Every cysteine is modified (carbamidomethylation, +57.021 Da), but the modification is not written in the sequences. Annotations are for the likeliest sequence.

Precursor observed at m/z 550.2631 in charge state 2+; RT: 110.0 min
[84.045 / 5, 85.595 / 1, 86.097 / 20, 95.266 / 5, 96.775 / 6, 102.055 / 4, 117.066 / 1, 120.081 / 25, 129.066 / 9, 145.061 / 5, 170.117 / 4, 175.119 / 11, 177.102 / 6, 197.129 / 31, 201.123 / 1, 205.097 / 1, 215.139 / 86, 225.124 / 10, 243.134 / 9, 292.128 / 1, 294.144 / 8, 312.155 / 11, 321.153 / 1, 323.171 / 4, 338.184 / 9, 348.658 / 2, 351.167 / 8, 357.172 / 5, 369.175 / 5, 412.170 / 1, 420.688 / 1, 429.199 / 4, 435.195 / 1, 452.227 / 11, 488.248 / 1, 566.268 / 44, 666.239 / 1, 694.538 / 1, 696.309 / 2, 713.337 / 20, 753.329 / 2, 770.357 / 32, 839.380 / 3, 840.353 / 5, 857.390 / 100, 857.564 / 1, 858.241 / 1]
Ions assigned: {"175.119": "y1", "338.184": "y2", "452.227": "y3", "566.268": "y4", "713.337": "y5", "357.172": "y5(2+)", "770.357": "y6", "857.390": "y7", "429.199": "y7(2+)", "243.134": "b2", "321.153": "y2-NH3", "435.195": "y3-NH3", "696.309": "y5-NH3", "348.658": "y5-NH3(2+)", "753.329": "y6-NH3", "839.380": "y7-H2O", "420.688": "y7-NH3(2+)", "225.124": "b2-H2O", "312.155": "b3-H2O", "369.175": "b4-H2O", "102.055": "a1", "215.139": "a2", "117.066": "int SG-CO", "145.061": "int SG", "177.102": "int GF-CO", "201.123": "int IS", "205.097": "int GF", "292.128": "int SGF", "84.045": "immonium E-H2O", "86.097": "immonium L/I", "120.081": "immonium F"}
Plausible peptides:
#1 EISGFNNYR	99%
Modified residues: none
Molecular formula: C48H70N14O16
Calculated mass: 1098.5094 Da
Precursor error: +2.0 ppm
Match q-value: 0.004
Termini: one end was not made by the enzyme

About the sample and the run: For digestion, trypsin was used. Fragment spectra were generated by HCD and measured on Q Exactive.